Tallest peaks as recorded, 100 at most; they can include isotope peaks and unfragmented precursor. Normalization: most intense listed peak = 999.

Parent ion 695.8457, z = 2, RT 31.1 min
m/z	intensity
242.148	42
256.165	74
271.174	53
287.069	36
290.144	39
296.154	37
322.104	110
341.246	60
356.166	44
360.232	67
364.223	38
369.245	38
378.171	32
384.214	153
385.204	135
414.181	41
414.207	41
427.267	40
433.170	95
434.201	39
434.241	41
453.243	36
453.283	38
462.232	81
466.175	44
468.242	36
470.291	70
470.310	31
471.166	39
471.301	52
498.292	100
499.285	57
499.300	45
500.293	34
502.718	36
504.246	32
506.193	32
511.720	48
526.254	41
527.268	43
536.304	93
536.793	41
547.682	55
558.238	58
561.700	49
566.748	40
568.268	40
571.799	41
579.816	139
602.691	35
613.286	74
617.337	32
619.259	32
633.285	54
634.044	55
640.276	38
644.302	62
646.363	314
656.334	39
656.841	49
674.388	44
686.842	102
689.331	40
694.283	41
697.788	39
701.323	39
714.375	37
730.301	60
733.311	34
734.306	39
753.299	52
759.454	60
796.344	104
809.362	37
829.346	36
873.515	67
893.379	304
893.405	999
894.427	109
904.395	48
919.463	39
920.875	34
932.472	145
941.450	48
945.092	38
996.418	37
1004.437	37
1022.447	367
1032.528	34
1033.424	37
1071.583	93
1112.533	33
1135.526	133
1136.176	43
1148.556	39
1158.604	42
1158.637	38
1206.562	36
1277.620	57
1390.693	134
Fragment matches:
- 290.144: y2 +DR
- 504.246: y4 +VD
- 633.285: y5 +Q[+0.9840]
- 796.344: y6 +Y
- 893.405: y7 +P
- 1022.447: y8 +E
- 511.720: y8++
- 1135.526: y9 +L
- 568.268: y9++
- 1206.562: y10 +A
- 1277.620: y11 +A
- 256.165: b3 +LAA
- 369.245: b4 +L
- 498.292: b5 +E
- 1004.437: y8-H2O
- 502.718: y8-H2O++
- 686.842: prec-H2O++
- 1390.693: prec
- 499.300: b5 isotope
Rank 1: LAALEPYQ[+0.9840]VDDR [very high, 98%]
Modified residues: deamidation on Q8
Molecular formula: C61H95N15O22
Error: -0.5 ppm
Intensity explained: 34%
Bond coverage: 9 of 11
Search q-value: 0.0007
Source protein: Ornithine carbamoyltransferase (argF, Q9A653)
Residues: 242-253
Organism: Caulobacter vibrioides
Neutral mass: 1389.677 Da

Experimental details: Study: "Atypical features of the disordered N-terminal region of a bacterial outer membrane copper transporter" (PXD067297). The sample is from Caulobacter vibrioides NA1000. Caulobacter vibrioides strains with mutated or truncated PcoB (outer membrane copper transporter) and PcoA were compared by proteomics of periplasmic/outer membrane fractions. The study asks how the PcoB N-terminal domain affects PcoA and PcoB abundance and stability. Experimental condition: strain: NA1000; medium: PYE. Digestion of the proteins employed trypsin. Source instrument: timsTOF Pro.